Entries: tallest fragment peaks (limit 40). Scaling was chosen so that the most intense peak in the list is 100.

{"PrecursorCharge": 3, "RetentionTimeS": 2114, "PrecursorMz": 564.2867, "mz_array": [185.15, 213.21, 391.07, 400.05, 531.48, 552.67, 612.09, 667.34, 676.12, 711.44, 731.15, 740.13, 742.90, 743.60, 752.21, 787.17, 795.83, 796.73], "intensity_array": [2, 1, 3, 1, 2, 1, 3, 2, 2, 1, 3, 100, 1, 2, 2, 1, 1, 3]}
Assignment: VIGAQTSTTHANYAEK (0.90)
Modified residues: none
Formula: C72H115N21O26
Theoretical neutral mass: 1689.8322 Da
Mass error: +3.6 ppm
Matched intensity: 82%
Bond coverage: 4 of 15
Measured neutral mass: 1689.838 Da
Peak identities: 612.09 -> y11++, 676.12 -> y12++, 740.13 -> y14++, 796.73 -> y15++

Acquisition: Bacteroids purified from nodules, proteins acetone-precipitated, reduced, alkylated, digested with trypsin/Lys-C, spiked with Hi3 Phos B standard; nanoACQUITY UPLC 100 min gradient, LTQ-Orbitrap. Experimental condition: material: root nodule bacteroids. The enzyme used for digestion was trypsin. MS/MS on LTQ Orbitrap, fragmentation by CID. Fragment tolerance: 0.5 m/z.